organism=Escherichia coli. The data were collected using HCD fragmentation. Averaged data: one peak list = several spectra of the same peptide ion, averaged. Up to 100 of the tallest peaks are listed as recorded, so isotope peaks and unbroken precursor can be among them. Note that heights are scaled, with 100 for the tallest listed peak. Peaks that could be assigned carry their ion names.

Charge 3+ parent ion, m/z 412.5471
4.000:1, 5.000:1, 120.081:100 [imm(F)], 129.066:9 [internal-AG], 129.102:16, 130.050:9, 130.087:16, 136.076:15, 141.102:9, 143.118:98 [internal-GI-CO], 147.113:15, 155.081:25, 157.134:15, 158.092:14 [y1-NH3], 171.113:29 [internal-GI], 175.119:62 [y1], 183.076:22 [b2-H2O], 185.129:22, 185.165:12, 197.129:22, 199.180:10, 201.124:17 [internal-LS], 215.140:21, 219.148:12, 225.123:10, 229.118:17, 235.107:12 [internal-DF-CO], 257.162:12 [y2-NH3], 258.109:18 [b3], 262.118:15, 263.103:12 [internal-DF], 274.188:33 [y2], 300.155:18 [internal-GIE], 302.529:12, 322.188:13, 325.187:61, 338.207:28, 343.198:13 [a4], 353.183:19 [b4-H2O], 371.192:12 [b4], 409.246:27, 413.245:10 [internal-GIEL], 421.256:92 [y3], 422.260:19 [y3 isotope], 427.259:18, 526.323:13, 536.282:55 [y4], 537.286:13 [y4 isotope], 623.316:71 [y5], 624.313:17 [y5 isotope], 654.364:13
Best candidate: EAGIELSDFVR - 0.99
Share of listed intensity explained: 64%; Bonds covered: 7 of 10; Protein match: NH(3)-dependent NAD(+) synthetase (nadE, P18843); Position in protein: 124-134; Taxon: Escherichia coli; Order not shown by the fragments: E1-G3, E5-L6